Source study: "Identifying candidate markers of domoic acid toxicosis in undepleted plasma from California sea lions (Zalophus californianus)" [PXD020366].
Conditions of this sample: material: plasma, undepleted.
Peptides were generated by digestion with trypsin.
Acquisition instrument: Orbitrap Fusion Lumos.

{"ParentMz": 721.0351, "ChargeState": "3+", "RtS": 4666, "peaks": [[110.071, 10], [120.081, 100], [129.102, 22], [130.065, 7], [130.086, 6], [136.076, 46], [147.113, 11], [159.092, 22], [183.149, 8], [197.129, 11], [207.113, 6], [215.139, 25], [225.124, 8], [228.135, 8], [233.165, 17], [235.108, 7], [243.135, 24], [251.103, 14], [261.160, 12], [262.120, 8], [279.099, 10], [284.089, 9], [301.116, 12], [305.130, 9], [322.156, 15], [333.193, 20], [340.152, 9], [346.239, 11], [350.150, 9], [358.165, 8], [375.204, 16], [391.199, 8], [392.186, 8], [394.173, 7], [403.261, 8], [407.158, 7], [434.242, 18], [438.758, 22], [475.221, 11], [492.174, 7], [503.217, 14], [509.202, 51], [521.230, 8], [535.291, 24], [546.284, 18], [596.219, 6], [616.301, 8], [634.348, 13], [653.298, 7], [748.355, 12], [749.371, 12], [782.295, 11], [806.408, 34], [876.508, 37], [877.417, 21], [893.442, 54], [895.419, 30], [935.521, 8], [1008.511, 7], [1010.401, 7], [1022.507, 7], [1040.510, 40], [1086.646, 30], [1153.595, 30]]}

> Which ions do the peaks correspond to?
120.081 is imm(F), 129.102 is y1-18, 130.086 is y1-17, 136.076 is imm(Y), 147.113 is y1, 159.092 is imm(W), 207.113 is int(FS-28), 215.139 is a2, 225.124 is b2-18, 228.135 is int(LN), 233.165 is int(FI-28), 235.108 is int(FS), 243.135 is b2, 251.103 is int(DY-28), 261.160 is int(FI), 262.120 is int(NF), 279.099 is int(DY), 333.193 is y2, 340.152 is b3-18, 358.165 is b3, 375.204 is int(LNF), 391.199 is int(YLN), 392.186 is int(LDY), 407.158 is int(FSGD), 434.242 is y3, 503.217 is b4-18, 521.230 is b4, 535.291 is y4, 616.301 is b5-18, 748.355 is b6, 806.408 is y7, 877.417 is b7-18, 893.442 is y8, 895.419 is b7, 1008.511 is b8, 1022.507 is y9-18, 1040.510 is y9, 1153.595 is y10

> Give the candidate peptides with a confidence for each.
ELDYLNFILFSGDVTTWK
Chance of being right: 99%

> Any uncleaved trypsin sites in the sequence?
Count: 0.

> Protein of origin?
Inter-alpha-trypsin inhibitor heavy chain H3 (ITIH3, A0A6J2CIA4), residues 316 to 333.

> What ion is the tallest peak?
Assignment for m/z 120.081: imm(F), i.e. the immonium ion of phenylalanine.

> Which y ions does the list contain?
y1, y2, y3, y4, y7, y8, y9 and y10.